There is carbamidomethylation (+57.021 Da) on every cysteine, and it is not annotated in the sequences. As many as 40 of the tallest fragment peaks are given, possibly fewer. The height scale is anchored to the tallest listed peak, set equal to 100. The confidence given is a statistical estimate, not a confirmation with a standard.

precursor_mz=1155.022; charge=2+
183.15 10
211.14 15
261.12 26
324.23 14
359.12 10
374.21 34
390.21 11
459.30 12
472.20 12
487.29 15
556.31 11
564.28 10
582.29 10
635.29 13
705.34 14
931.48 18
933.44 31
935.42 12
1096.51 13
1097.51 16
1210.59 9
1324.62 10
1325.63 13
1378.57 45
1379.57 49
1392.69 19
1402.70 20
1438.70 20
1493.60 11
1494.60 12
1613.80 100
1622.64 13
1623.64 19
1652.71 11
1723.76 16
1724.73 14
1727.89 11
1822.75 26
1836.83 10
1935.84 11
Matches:
  YPIISIEDPMSENDWEGWK [0.90]
Mods: none
Molecular formula: C105H149N23O34S
Calculated mass: 2308.0358 Da
Share of listed intensity explained: 47%
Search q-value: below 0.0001
Protein match: Enolase (eno, O66778)
Ion assignments: y11 13C = 1379.57, y11 = 1378.57, b3 = 374.21, y15 = 1822.75, b2 = 261.12, y13 13C = 1623.64, b8 = 931.48, b4 = 487.29, int(PII) = 324.23, y5 = 705.34, y13 = 1622.64, a4 = 459.30, y12 13C = 1494.60, y16 = 1935.84, b5-H2O = 556.31, y3 = 390.21, y12 = 1493.60, int(END) = 359.12

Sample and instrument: The biological source of the sample is Aquifex aeolicus. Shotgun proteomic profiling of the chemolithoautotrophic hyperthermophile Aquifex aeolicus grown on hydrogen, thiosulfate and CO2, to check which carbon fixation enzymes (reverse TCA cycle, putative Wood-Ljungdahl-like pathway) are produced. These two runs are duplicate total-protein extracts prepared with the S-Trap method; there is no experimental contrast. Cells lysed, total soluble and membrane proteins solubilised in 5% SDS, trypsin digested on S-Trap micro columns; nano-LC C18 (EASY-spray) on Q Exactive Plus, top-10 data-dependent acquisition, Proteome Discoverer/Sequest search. The sample: strain: VF5; material: cells; medium: SME mineral medium with thiosulfate under H2/CO2; time: late exponential phase; extract: total protein extract (5% SDS), S-Trap digestion. The protein sample was treated with trypsin for digestion. Fragmentation type: HCD.